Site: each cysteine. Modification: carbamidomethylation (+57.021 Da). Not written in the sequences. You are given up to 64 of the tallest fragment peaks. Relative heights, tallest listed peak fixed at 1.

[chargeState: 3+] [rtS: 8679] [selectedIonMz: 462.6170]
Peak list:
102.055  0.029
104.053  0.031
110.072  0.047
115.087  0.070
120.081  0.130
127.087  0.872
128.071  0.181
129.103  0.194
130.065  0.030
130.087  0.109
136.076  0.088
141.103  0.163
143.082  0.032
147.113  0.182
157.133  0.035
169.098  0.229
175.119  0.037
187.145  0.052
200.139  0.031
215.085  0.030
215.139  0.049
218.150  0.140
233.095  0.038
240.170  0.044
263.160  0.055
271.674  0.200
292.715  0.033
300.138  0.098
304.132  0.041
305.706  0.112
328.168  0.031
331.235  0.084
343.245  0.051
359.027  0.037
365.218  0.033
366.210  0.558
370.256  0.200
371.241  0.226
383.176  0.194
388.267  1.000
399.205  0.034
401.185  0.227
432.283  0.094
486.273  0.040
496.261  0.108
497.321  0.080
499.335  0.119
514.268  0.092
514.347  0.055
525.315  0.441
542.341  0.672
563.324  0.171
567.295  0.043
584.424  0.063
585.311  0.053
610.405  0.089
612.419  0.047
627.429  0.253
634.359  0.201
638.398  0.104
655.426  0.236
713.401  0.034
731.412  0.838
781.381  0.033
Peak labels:
147.113: y_1 +K
218.150: y_2 +A
331.235: y_3 +I
432.283: y_4 +T
563.324: y_5 +M
634.359: y_6 +A
731.412: y_7 +P
366.210: y_7++
542.341: b_4
271.674: b_4++
655.426: b_5 +I
129.103: y_1-H2O
130.087: y_1-NH3
200.139: y_2-H2O
713.401: y_7-H2O
525.315: b_4-NH3
263.160: b_4-NH3++
638.398: b_5-NH3
514.347: a_4
627.429: a_5
141.103: int PA-CO
169.098: int PA
187.145: int TL-CO
215.085: int MT-H2O
215.139: int TL
233.095: int MT
300.138: int PAM
304.132: int AMT
401.185: int PAMT
514.268: int PAMTI
585.311: int PAMTIA
104.053: imm M
Candidates, best first:
#1 (+43.01)-RTLKIPAMTIAK: almost certain
Chemical formula: C61H112N18O16S; Mass error: +4.8 ppm; Share of listed intensity explained: 58%; Bond coverage: 8 of 11; Protein match: 60 kDa heat shock protein, mitochondrial (HSPD1, P10809); Protein positions: 470-481; Species: Homo sapiens; Measured neutral mass: 1384.829 Da; Residues whose order the peaks leave open: R1-K4

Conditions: The sample was taken from Homo sapiens. Experimental condition: material: cell line; strain: TOV112D. Proteins were cut into peptides with trypsin. For these spectra the fragmentation method was HCD.